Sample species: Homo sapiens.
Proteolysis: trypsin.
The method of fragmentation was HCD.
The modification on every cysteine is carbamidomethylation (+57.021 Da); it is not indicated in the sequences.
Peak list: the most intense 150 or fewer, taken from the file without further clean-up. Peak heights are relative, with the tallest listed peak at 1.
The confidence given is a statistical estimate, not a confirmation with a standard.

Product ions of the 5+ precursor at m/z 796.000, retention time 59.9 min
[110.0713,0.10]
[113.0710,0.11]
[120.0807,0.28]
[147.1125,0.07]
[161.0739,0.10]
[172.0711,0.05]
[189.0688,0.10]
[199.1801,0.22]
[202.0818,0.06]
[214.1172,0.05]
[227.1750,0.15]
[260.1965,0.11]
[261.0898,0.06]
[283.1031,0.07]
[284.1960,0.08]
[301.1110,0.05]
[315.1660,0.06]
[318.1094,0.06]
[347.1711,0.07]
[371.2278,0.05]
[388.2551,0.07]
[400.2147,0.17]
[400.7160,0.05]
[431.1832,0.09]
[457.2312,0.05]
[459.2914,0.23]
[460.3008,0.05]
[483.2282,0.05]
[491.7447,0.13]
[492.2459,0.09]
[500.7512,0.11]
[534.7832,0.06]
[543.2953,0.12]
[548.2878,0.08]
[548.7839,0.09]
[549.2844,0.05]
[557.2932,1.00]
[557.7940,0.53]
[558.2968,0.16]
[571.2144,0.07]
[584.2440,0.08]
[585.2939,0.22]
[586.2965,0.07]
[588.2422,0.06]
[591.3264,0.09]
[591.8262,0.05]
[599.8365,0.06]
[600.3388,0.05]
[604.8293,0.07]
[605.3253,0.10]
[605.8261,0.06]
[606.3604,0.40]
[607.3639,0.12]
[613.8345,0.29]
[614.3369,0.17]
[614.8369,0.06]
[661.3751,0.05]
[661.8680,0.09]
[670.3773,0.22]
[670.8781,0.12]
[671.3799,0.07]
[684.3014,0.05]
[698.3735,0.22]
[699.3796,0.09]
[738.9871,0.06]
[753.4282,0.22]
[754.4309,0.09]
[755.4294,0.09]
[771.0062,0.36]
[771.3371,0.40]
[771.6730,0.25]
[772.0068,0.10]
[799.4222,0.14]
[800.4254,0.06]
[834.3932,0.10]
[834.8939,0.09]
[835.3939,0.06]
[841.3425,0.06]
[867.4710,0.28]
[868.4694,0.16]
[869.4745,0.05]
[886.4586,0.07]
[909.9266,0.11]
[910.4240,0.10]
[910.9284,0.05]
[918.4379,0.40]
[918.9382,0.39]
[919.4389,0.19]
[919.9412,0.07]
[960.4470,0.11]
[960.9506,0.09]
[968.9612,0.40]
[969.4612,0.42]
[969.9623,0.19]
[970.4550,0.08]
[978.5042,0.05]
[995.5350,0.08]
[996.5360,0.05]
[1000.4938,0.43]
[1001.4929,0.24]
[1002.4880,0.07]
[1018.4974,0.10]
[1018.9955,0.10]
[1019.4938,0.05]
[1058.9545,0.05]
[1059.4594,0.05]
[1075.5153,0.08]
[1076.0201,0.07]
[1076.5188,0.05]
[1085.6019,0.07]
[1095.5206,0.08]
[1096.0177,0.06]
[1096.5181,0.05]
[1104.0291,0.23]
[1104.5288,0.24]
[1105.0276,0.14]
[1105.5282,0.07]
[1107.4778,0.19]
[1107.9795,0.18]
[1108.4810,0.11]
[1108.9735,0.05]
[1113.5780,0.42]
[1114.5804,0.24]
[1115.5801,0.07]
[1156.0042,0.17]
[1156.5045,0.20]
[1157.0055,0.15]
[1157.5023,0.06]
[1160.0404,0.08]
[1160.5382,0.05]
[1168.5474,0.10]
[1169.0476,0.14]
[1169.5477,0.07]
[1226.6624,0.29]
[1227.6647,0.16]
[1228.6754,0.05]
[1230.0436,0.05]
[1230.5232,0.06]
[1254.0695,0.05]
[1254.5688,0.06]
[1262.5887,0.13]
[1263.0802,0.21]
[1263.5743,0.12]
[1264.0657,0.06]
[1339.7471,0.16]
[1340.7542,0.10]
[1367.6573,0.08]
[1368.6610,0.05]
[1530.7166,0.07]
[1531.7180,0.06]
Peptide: RGWGQLTSNLLLIGMEGNVTPAHYDEQQNFFAQIK - almost certain
PTMs: none
Elemental formula: C178H271N49O53S
Monoisotopic mass: 3974.9738 Da
Intensity explained: 80%
Bonds covered: 28 of 34
Source protein: Hypoxia-inducible factor 1-alpha inhibitor (HIF1AN, Q9NWT6)
Species: Homo sapiens
Residues the ladder does not order: R1-G4, P21-A22, D25-Q27
Ion assignments: 110.0713 immonium H, 120.0807 immonium F, 147.1125 y1, 161.0739 internal GM-CO, 172.0711 internal GN, 189.0688 internal GM, 199.1801 internal LL-CO, 202.0818 internal SN, 214.1172 internal NV, 227.1750 internal LL, 260.1965 y2, 261.0898 internal ME, 284.1960 internal LIG, 315.1660 internal SNL, 318.1094 internal GME, 347.1711 internal FAQ, 371.2278 y3-NH3, 388.2551 y3, 457.2312 b4, 459.2914 y4, 491.7447 b9-H2O^2, 492.2459 b9-H2O^2 iso1, 500.7512 b9^2, 548.2878 b10-H2O^2, 548.7839 b10-NH3^2, 549.2844 b10-NH3^2 iso1, 557.2932 b10^2, 557.7940 b10^2 iso1, 558.2968 b10^2 iso2, 584.2440 internal PAHYD, 585.2939 b5, 586.2965 b5 iso1, 604.8293 b11-H2O^2, 605.3253 b11-NH3^2, 605.8261 b11-NH3^2 iso1, 606.3604 y5, 607.3639 y5 iso1, 613.8345 b11^2, 614.3369 b11^2 iso1, 614.8369 b11^2 iso2, 661.3751 b12-H2O^2, 661.8680 b12-NH3^2, 670.3773 b12^2, 670.8781 b12^2 iso1, 671.3799 b12^2 iso2, 698.3735 b6, 699.3796 b6 iso1, 753.4282 y6, 754.4309 y6 iso1, 755.4294 b14^2, 799.4222 b7, 800.4254 b7 iso1, 834.3932 y13^2, 834.8939 y13^2 iso1, 835.3939 y13^2 iso2, 867.4710 y7, 868.4694 y7 iso1, 869.4745 y7 iso2, 886.4586 b8, 909.9266 y15-NH3^2, 910.4240 y15-NH3^2 iso1, 910.9284 y15-NH3^2 iso2, 918.4379 y15^2, 918.9382 y15^2 iso1, 919.4389 y15^2 iso2, 919.9412 y15^2 iso3, 960.4470 y16-NH3^2, 960.9506 y16-NH3^2 iso1, 968.9612 y16^2, 969.4612 y16^2 iso1, 969.9623 y16^2 iso2, 978.5042 y8-NH3, 995.5350 y8, 996.5360 y8 iso1, 1000.4938 b9, 1001.4929 b9 iso1, 1002.4880 b9 iso2, 1018.4974 y17^2, 1018.9955 y17^2 iso1, 1019.4938 y17^2 iso2, 1075.5153 y18^2, 1076.0201 y18^2 iso1, 1076.5188 y18^2 iso2, 1095.5206 y19-NH3^2, 1096.0177 y19-NH3^2 iso1, 1096.5181 y19-NH3^2 iso2, 1104.0291 y19^2, 1104.5288 y19^2 iso1, 1105.0276 y19^2 iso2, 1105.5282 y19^2 iso3, 1113.5780 b10, 1114.5804 b10 iso1, 1115.5801 b10 iso2, 1160.0404 y20-NH3^2, 1160.5382 y20-NH3^2 iso1, 1168.5474 y20^2, 1169.0476 y20^2 iso1, 1169.5477 y20^2 iso2, 1226.6624 b11, 1227.6647 b11 iso1, 1228.6754 b11 iso2, 1254.0695 y22-NH3^2, 1254.5688 y22-NH3^2 iso1, 1262.5887 y22^2, 1263.0802 y22^2 iso1, 1263.5743 y22^2 iso2, 1264.0657 y22^2 iso3, 1339.7471 b12, 1340.7542 b12 iso1, 1367.6573 y11, 1368.6610 y11 iso1, 1530.7166 y12, 1531.7180 y12 iso1